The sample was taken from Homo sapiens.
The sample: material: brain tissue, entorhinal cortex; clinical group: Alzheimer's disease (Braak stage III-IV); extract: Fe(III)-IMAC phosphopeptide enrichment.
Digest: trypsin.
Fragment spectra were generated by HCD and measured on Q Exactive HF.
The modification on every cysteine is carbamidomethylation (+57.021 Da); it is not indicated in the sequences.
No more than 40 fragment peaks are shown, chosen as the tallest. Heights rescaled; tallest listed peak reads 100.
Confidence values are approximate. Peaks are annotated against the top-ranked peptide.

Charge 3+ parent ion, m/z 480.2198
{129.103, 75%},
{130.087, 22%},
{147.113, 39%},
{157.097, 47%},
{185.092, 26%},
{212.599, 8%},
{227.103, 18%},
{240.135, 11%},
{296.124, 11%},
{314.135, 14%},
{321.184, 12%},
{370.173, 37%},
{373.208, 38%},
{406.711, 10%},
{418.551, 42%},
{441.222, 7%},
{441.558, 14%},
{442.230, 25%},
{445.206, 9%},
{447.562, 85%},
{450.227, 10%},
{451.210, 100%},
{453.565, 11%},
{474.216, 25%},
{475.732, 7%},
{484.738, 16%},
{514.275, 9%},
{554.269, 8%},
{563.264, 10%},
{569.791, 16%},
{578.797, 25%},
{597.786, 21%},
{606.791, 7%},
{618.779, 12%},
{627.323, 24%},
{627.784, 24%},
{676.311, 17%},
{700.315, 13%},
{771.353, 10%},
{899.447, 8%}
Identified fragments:
147.113	y1 +K
373.208	y3 +PE
370.173	y6²⁺ +AKS[+79.9663]
563.264	y9²⁺ +KEE
627.784	y10²⁺ +E
676.311	y11²⁺ +P
451.210	y11³⁺
185.092	b2 +SP
314.135	b3 +E
442.230	b4 +K
700.315	b6 +EE
771.353	b7 +A
899.447	b8 +K
450.227	b8²⁺
129.103	y1-H2O
130.087	y1-NH3
321.184	y6-H3PO4²⁺
514.275	y9-H3PO4²⁺
578.797	y10-H3PO4²⁺
618.779	y10-H2O²⁺
627.323	y11-H3PO4²⁺
296.124	b3-H2O
441.222	b8-H2O²⁺
484.738	b9-H3PO4²⁺
597.786	b11-H3PO4²⁺
157.097	a2
447.562	prec-H3PO4³⁺
474.216	prec-H2O³⁺
227.103	internal-PE
Best candidate: SPEKEEAKS[+79.9663]PEK - 99%
Chemical formula: C57H96N15O26P | Precursor mass error: -0.9 ppm | Backbone bonds with an ion: 9 of 11 | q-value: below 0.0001 | Protein match: Neurofilament heavy polypeptide (NEFH, P12036) | Residues: 654-665 | Organism: Homo sapiens | Order not fixed by the main ion series: P10-E11